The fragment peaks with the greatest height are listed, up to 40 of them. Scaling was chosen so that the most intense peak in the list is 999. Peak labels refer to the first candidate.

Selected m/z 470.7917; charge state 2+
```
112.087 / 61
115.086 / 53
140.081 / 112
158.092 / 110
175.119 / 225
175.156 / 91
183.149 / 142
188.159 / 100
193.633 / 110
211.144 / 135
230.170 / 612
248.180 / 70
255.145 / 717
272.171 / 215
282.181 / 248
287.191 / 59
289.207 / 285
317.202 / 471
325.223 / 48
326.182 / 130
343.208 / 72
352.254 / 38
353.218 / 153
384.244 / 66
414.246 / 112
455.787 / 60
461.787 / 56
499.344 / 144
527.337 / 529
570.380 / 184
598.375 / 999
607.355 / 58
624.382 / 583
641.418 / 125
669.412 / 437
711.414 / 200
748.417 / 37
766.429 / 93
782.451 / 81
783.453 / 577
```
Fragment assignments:
175.119: y1 +R
272.171: y2 +P
343.208: y3 +A
414.246: y4 +A
624.382: y6 +PL
317.202: b1 +[+229.1629]-S
527.337: b3 +PL
598.375: b4 +A
669.412: b5 +A
158.092: y1-17
255.145: y2-17
326.182: y3-17
607.355: y6-17
289.207: a1
499.344: a3
570.380: a4
641.418: a5
461.787: parent-18^2
183.149: internal PL-28
211.144: internal PL
282.181: internal PLA
353.218: internal PLAA
112.087: imm. R-17
230.170: tag ion
Match: [+229.1629]-SPLAAPR
Confidence in the match: 0.98
Not ruled out: none close
Share of listed intensity explained: 79% | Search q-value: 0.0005 | Protein's organism: Mus musculus | Neutral mass: 939.569 Da | Order not fixed by the main ion series: P2-L3

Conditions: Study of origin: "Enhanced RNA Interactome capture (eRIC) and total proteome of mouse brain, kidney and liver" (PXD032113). The biological source of the sample is Mus musculus. Sample details: strain: C57BL/6J; genotype: wild type. Protein digestion was performed with trypsin. Instrument of acquisition: Orbitrap Fusion Lumos.